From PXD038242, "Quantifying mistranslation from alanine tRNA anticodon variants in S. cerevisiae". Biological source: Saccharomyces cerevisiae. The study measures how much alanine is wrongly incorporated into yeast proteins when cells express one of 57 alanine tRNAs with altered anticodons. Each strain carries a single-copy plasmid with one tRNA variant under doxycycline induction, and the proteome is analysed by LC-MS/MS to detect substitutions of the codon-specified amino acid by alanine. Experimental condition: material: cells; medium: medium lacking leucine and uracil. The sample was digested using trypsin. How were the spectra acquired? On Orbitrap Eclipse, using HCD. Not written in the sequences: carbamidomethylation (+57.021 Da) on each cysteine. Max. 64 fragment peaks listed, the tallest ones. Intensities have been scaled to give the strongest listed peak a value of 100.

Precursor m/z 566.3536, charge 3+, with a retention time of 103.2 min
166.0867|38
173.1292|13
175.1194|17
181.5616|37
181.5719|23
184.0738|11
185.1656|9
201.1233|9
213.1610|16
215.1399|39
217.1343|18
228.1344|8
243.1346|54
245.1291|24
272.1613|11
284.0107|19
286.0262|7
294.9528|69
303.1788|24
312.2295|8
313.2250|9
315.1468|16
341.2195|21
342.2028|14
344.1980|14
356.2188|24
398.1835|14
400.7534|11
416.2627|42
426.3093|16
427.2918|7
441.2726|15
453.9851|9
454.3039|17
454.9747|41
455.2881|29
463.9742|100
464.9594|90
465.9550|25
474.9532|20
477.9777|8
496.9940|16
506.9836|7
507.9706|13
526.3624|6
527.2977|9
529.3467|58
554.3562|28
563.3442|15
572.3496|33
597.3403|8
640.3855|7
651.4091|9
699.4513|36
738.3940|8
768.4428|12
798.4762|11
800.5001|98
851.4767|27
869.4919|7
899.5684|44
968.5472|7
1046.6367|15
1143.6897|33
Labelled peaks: 173.1292 = int(VT-CO), 175.1194 = y1+, 185.1656 = int(IV-CO), 201.1233 = int(VT), 213.1610 = int(IV), 215.1399 = a2+, 217.1343 = int(PF-CO), 243.1346 = b2+, 245.1291 = int(PF), 272.1613 = int(TK[Acetyl]), 303.1788 = y2+, 312.2295 = int(IVV), 342.2028 = int(EIV), 344.1980 = int(VPF), 356.2188 = b3+, 400.7534 = y6++, 416.2627 = y3+, 427.2918 = a4+, 441.2726 = int(EIVV), 455.2881 = b4+, 526.3624 = a5+, 529.3467 = y4+, 554.3562 = b5+, 563.3442 = y9-H2O++, 572.3496 = y9++, 651.4091 = b6+, 699.4513 = y5+, 798.4762 = b7+, 800.5001 = y6+, 899.5684 = y7+, 1046.6367 = y8+, 1143.6897 = y9+
Sequence: LEIVVPFVTK[Acetyl]ILQR
Reliability: 99%
Calculated monoisotopic mass: 1696.0287 Da; Intensity explained: 52%; Bonds covered: 12 of 13; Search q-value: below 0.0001; Protein match: General negative regulator of transcription subunit 1 (CDC39, P25655); Location: 918-931; Order not fixed by the main ion series: L1-E2